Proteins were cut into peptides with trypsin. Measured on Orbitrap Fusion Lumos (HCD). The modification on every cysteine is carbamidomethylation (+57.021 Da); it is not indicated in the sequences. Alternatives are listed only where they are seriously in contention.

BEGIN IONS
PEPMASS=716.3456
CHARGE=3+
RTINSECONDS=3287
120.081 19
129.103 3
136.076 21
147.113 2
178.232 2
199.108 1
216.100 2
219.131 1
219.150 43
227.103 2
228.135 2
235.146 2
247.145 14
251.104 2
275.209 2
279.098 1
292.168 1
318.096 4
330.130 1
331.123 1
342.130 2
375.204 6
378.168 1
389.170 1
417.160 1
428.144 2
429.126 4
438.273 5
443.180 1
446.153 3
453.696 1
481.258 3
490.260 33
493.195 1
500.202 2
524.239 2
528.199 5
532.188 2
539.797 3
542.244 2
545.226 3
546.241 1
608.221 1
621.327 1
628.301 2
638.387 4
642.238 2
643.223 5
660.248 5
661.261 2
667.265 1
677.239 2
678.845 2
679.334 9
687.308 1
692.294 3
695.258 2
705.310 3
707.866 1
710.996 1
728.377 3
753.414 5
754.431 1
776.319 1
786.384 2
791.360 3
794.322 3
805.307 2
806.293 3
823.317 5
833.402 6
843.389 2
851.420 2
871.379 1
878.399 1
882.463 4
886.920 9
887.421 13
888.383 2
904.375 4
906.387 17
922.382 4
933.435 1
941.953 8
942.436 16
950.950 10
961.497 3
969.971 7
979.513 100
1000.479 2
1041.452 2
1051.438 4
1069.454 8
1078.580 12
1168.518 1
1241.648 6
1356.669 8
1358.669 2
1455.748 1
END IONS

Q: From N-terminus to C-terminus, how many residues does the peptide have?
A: The peptide has 18 residues.

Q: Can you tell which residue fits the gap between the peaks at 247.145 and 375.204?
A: The distance between the peaks is 128.059, which fits the residue mass of glutamine (Q), 128.059.

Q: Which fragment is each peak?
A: [(147.113, "y1"), (275.209, "y2"), (438.273, "y3"), (638.387, "y5"), (753.414, "y6"), (882.463, "y7"), (979.513, "y8"), (490.260, "y8^2"), (1078.580, "y9"), (539.797, "y9^2"), (1241.648, "y10"), (621.327, "y10^2"), (1356.669, "y11"), (678.845, "y11^2"), (1455.748, "y12"), (728.377, "y12^2"), (886.920, "y15^2"), (950.950, "y16^2"), (1000.479, "y17^2"), (247.145, "b2"), (375.204, "b3"), (692.294, "b6"), (791.360, "b7"), (906.387, "b8"), (1069.454, "b9"), (1168.518, "b10"), (129.103, "y1-18"), (961.497, "y8-18"), (481.258, "y8-18^2"), (878.399, "y15-17^2"), (941.953, "y16-18^2"), (942.436, "y16-17^2"), (888.383, "b8-18"), (1051.438, "b9-18"), (219.150, "a2"), (1041.452, "a9"), (199.108, "internal PE-28"), (216.100, "internal QS"), (227.103, "internal PE"), (228.135, "internal VQ"), (251.104, "internal DY-28"), (279.098, "internal DY"), (292.168, "internal YK"), (318.096, "internal SDD"), (330.130, "internal DDV"), (331.123, "internal QSD"), (342.130, "internal PED"), (378.168, "internal VDY"), (417.160, "internal SDDV"), (443.180, "internal PEDT"), (446.153, "internal QSDD"), (493.195, "internal DVDY"), (542.244, "internal PEDTV"), (705.310, "internal PEDTVY"), (120.081, "imm. F"), (136.076, "imm. Y"), (887.421, "y15^2+i")]

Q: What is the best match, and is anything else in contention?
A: FVQSDDVDYVPEDTVYKK (confidence 0.99)